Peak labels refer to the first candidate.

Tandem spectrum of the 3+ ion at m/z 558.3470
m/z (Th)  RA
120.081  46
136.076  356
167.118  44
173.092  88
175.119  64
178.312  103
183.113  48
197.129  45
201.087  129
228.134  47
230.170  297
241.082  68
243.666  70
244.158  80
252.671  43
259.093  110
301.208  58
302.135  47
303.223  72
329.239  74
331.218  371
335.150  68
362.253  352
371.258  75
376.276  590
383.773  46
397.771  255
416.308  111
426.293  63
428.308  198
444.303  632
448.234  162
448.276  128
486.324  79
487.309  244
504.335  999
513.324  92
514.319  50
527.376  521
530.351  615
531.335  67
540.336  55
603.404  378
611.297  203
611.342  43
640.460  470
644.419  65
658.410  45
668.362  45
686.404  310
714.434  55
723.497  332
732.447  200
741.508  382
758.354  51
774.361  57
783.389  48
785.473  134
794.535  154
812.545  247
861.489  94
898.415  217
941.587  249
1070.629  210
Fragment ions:
  504.335 y2
  376.276 y1
  527.376 b3
  640.460 b4
  741.508 b5
  603.404 y3
  723.497 b5-H2O
  230.170 cleaved tag
  941.587 b7
  812.545 b6
  487.309 y2-NH3
  1070.629 b8
  732.447 y4
  428.308 b2
  794.535 b6-H2O
  201.087 internal AE
  259.093 internal EE
  861.489 y5
  173.092 internal TA
  244.158 y2-NH3++
  486.324 y2-H2O
  329.239 b1
  241.082 internal EE-H2O
  714.434 y4-H2O
  302.135 internal TAE
  228.134 internal VQ
  252.671 y2++
Top hit: [TMT6plex]-VVVLTAEEVQK[TMT6plex]
Est. probability: 99%
Modifications: a TMT 6/10/11-plex tag on the N-terminus and a TMT 6/10/11-plex tag on K11 | Chemical formula: C70[13C]8H135N15[15N]2O22 | Calculated mass: 1672.0177 Da | Mass error: +0.9 ppm | Cleavages seen: 10 of 10 | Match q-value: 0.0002 | Precursor neutral mass: 1672.019 Da

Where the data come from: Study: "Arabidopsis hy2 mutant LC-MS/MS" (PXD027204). Sample species: Arabidopsis thaliana. Experimental condition: strain: Col-4; material: seedlings; genotype: wild type; medium: half-strength Murashige and Skoog, 1% sucrose, agar; fraction: 5. The protease here was trypsin. Note that the data were acquired on Orbitrap Fusion Lumos with HCD fragmentation.